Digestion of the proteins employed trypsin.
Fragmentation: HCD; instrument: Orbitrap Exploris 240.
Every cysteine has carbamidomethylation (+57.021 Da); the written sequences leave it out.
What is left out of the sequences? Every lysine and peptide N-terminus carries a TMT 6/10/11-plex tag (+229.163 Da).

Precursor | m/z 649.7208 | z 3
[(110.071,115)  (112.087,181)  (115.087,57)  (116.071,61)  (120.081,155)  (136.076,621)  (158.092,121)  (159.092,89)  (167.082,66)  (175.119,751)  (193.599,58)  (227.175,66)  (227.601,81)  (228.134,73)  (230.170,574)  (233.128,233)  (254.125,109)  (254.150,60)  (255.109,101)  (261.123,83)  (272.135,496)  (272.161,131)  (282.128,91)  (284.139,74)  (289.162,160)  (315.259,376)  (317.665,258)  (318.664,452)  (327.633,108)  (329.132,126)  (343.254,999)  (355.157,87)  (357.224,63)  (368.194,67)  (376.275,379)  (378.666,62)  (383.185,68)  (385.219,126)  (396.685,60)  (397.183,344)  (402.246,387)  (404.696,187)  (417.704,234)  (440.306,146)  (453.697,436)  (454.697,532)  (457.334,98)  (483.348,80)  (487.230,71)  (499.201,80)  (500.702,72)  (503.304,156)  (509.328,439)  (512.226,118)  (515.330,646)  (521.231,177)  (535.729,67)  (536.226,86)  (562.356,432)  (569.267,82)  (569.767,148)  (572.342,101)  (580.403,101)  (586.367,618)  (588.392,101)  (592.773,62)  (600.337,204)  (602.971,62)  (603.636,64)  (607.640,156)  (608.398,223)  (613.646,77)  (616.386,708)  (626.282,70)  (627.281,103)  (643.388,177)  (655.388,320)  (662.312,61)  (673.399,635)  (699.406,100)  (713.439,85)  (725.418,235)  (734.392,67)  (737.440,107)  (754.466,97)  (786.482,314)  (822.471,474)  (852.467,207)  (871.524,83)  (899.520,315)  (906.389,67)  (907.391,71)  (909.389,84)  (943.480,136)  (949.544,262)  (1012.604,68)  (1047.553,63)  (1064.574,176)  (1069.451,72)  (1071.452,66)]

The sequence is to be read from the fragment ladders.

Neutral precursor mass: 1946.141 Da, from m/z 649.7208 at charge 3+.

y series, C-terminal end first, starting from the mass of water plus a proton (19.018):
y1 376.275: +357.257 = K(+229.16)
y2 562.356: +186.081 = W
y3 725.418: +163.062 = Y
y4 822.471: +97.053 = P
From the last y ion to the intact peptide (MH+): 1124.68 = an unread stretch

b ladder from the N-terminus, baseline proton = 1.007:
b 503.304: +502.297 = possibly C(+57.02) + L/I, after taking off the terminal +229.16
b 616.386: +113.082 = L/I
b 713.439: +97.053 = P
b 899.520: +186.081 = W
b 1012.604: +113.084 = L/I

Joining the ladders at b 1012.604 and y 822.471: 113.08 = L/I

Result: <502.297>LPWLLPYWK, incomplete where a mass is shown. L = Leu or Ile.

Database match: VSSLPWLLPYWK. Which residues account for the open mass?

502.297 Da is [+229.1629]-VSS, whose residues add up to 502.295.
Whole peptide: calculated 1946.144 Da, measured 1946.141.

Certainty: 0.99
Assigned peaks:
- immonium Y, 136.076
- immonium W, 159.092
- cleaved tag, 230.170
- y1, 376.275
- b3, 503.304
- y2, 562.356
- a4, 588.392
- b4, 616.386
- b5, 713.439
- y3, 725.418
- y4, 822.471
- a6, 871.524
- b6, 899.520
- b7, 1012.604